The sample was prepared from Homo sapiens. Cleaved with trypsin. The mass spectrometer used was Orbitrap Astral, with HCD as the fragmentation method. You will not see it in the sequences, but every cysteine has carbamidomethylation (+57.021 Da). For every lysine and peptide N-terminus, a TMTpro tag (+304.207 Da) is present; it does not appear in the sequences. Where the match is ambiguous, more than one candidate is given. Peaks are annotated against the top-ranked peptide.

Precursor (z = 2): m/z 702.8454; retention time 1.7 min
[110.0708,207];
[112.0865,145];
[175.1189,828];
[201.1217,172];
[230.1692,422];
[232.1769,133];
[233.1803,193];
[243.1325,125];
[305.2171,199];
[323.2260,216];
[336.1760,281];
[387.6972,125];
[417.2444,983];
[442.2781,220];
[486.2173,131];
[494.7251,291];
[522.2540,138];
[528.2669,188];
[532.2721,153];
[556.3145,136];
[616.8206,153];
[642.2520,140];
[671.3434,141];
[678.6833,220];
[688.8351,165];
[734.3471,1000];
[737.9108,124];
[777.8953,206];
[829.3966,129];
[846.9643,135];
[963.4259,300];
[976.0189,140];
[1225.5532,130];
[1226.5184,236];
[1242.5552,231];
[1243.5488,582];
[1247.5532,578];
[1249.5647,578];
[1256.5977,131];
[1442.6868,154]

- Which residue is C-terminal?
  Arginine, R.

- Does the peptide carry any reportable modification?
  The answer is no.

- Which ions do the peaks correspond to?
  175.1189: y1
417.2444: y3
532.2721: y4
734.3471: y6
963.4259: y8
442.2781: b1
556.3145: b2
671.3434: b3
494.7251: b6^2
486.2173: b6-17^2
243.1325: internal-LE
110.0708: Imm-H
112.0865: Imm-R-17

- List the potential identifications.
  {"HNDMADLER": "99%"}

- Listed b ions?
  b1, b2, b3 and b6.

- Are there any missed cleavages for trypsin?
  No, none.

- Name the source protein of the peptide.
  Serine palmitoyltransferase 1 (SPTLC1, O15269), residues 211 to 219.

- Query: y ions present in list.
  y1, y3, y4, y6 and y8.